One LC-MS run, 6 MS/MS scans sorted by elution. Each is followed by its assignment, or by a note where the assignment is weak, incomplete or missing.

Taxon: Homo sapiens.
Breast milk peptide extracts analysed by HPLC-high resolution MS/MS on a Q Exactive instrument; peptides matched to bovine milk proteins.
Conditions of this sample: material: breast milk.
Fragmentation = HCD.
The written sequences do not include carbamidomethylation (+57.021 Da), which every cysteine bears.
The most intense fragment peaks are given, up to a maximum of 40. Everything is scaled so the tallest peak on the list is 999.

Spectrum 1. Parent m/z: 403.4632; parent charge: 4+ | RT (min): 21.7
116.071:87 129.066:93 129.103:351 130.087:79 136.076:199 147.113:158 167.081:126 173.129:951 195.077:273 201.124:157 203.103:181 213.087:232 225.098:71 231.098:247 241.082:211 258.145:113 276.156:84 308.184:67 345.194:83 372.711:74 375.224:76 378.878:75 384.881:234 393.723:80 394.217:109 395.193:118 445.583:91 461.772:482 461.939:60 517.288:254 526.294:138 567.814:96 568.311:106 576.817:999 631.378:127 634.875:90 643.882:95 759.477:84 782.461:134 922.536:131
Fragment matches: 576.82 y9^2, 173.13 internal SI-CO, 461.77 y7^2, 129.10 y1-H2O, 517.29 y8-H2O^2, 231.10 a2, 384.88 y9^3, 241.08 b2-H2O, 136.08 imm. Y, 147.11 y1, 201.12 internal SI, 526.29 y8^2, 922.54 y7, 631.38 y5, 258.15 y2-H2O, 568.31 y9-H2O^2+i, 567.81 y9-H2O^2, 759.48 y6, 276.16 y2, 130.09 y1-NH3, 375.22 y3, 308.18 y7^3
Peptide call: EESITEYKQKVEK
Reliability: high
Protein: Beta-casein (CSN2, P05814)

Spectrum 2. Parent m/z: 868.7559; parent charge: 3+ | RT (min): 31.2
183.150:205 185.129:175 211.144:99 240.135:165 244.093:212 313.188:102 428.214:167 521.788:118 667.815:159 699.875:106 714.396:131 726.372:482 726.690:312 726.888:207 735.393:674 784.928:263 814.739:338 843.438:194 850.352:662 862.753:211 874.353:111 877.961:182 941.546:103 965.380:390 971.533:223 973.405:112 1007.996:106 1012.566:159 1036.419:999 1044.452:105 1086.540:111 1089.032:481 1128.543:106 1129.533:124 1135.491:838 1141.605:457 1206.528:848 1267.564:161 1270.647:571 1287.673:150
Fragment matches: 1036.42 y10, 1206.53 y12, 1135.49 y11, 735.39 b13^2, 850.35 y8, 1270.65 b11, 1089.03 y20^2, 1141.61 b10, 965.38 y9, 784.93 b14^2, 244.09 internal QD, 862.75 precursor-H2O^3, 877.96 b16^2, 185.13 b2, 428.21 b4, 667.82 y13^2, 1012.57 b9, 714.40 internal PRLFAE, 699.88 b12^2, 313.19 b3
Peptide call: AIQDPRLFAEEKAVADTRDQ[+0.9840]ADGS
Reliability: fairly high
Protein: Polymeric immunoglobulin receptor (PIGR, P01833)

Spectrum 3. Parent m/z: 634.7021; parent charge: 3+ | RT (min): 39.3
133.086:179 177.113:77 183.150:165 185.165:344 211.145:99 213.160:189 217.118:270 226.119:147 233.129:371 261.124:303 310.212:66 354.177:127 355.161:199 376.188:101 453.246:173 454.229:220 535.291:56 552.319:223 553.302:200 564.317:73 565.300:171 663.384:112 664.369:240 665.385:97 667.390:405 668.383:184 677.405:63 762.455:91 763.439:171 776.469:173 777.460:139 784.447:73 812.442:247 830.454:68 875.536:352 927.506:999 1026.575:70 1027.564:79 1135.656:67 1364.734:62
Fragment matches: 927.51 y8, 667.39 y6, 875.54 b8, 185.17 a2, 552.32 internal PQQVV, 213.16 b2, 453.25 internal PQQV, 776.47 b7, 354.18 internal PQQ, 663.38 internal PIPQQV, 564.32 internal PIPQQ, 1026.58 y9, 830.45 y7, 310.21 b3, 1364.73 y12-NH3
Peptide call: VLPIPQQVVPYPQRAVP with an M+1 precursor
Reliability: low
Not ruled out: VLPIPQQ[+0.9840]VVPYPQRAVP (very low); VLPIPQ[+0.9840]QVVPYPQRAVP (very low)
Protein: Beta-casein (CSN2, P05814)

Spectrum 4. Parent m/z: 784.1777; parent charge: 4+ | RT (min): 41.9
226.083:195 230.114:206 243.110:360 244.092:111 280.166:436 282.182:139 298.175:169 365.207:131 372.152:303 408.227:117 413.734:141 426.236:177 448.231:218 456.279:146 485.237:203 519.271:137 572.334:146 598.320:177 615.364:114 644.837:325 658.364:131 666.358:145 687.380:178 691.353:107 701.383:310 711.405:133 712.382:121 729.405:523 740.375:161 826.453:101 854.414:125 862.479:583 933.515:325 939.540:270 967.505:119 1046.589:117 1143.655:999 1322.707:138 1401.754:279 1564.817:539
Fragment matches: 1143.66 y11, 862.48 y8, 1564.82 b13, 280.17 internal PVT-H2O, 243.11 b2, 644.84 b11^2, 933.52 y9, 701.38 b12^2, 372.15 b3, 1401.75 b12, 448.23 internal PVHN, 230.11 internal TQ, 485.24 b4, 226.08 b2-NH3, 426.24 internal LNPT, 598.32 b5, 298.18 internal PVT, 740.38 internal PTHQIY, 572.33 y11^2, 666.36 y6, 282.18 internal PLA, 711.41 b6, 658.36 internal PVHNPI, 615.36 internal PLAPVH
Peptide call: NQELLLNPTHQIYPVTQPLAPVHNPISV with an M+1 precursor
Reliability: fairly high
Protein: Beta-casein (CSN2, P05814)

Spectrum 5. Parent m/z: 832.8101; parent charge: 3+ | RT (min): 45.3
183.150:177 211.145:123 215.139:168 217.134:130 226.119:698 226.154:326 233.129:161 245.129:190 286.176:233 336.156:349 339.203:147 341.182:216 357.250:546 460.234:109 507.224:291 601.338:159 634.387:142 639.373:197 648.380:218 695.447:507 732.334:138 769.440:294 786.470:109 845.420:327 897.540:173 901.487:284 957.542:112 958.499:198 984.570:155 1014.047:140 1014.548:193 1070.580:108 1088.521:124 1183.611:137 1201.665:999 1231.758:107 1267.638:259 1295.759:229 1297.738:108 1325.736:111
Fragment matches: 1201.67 y10, 226.12 internal PQ, 357.25 y3, 695.45 y6, 226.15 internal PK, 769.44 b7, 507.22 internal PFFD, 901.49 b16^2, 1295.76 b12, 648.38 b12^2, 639.37 b12-H2O^2, 1014.55 b18^2+i, 245.13 internal PF, 183.15 internal IP-CO, 897.54 b8, 215.14 internal TI, 601.34 y10^2, 984.57 b9, 339.20 internal PQI, 1014.05 b18^2, 732.33 internal PFFDPQ, 217.13 internal PF-CO, 211.15 internal IP, 957.54 y8, 460.23 b4, 1070.58 b19^2, 1231.76 b12-CH4SO
Peptide call: GRVM[+15.9949]PVLKSPTIPFFDPQIPKL
Reliability: fairly high
Protein: Beta-casein (CSN2, P05814)

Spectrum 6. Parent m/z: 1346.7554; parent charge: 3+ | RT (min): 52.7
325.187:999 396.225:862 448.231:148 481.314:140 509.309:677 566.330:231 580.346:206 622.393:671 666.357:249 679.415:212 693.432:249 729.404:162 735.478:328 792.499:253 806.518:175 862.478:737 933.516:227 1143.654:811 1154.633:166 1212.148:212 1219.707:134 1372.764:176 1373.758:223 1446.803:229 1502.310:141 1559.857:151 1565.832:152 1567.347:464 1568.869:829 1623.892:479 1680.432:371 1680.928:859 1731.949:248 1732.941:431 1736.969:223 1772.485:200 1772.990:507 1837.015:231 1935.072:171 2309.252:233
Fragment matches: 325.19 internal PVQ, 396.23 internal PVQA, 1680.93 y30^2+i, 1568.87 y15, 1143.65 y11, 862.48 y8, 509.31 internal PVQAL, 622.39 internal PVQALL, 1772.99 y32^2+i, 1623.89 y29^2, 1567.35 y28^2, 1732.94 y16+i, 1680.43 y30^2, 792.50 b8, 666.36 y6, 1731.95 y16, 566.33 b6, 933.52 y9, 1373.76 y13+i, 1736.97 y31^2, 679.42 b7, 1212.15 y22^2, 1772.49 y32^2, 1372.76 y13, 1154.63 y21^2, 448.23 internal PVHN
Peptide call: AVPVQALLLNQELLLN[+0.9840]PTHQIYPVTQPLAPVHNPISV
Reliability: low
Not ruled out: AVPVQALLLN[+0.9840]QELLLNPTHQIYPVTQPLAPVHNPISV (very low); AVPVQALLLNQ[+0.9840]ELLLNPTHQIYPVTQPLAPVHNPISV (very low); AVPVQALLLNQELLLNPTHQ[+0.9840]IYPVTQPLAPVHNPISV (very low)
The peaks do not settle the modification site.
Protein: Beta-casein (CSN2, P05814)